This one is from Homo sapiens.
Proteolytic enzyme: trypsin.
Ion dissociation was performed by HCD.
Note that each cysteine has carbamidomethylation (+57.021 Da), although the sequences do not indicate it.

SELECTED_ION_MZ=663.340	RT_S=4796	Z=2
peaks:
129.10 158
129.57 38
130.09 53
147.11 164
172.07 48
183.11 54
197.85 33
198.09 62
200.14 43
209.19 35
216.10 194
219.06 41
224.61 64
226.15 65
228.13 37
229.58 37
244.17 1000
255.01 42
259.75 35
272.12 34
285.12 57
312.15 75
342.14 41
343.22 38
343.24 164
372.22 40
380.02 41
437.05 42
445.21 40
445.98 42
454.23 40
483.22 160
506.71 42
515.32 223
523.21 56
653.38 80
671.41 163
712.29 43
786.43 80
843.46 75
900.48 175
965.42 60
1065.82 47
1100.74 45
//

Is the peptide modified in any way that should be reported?
Yes, the peptide carries cyclisation to pyroglutamate on the N-terminus.

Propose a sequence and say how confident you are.
(-17.03)-QVTNGGDGVTAVPK [secure, 99%]

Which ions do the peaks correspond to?
147.11 y1+, 244.17 y2+, 343.24 y3+, 515.32 y5+, 671.41 y7+, 786.43 y8+, 843.46 y9+, 900.48 y10+, 312.15 b3+, 483.22 b5+, 712.29 b8+, 129.10 y1-H2O+, 130.09 y1-NH3+, 226.15 y2-H2O+, 523.21 b6-NH3+, 183.11 a2+, 172.07 internal NG, 198.09 internal TN-H2O, 216.10 internal TN, 272.12 internal DGV

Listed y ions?
y1, y2, y3, y5, y7, y8, y9 and y10.

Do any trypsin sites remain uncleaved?
Missed sites: 0.

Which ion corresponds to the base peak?
m/z 244.17 is identified as y2+, representing the last 2 residues (PK), charge 1+.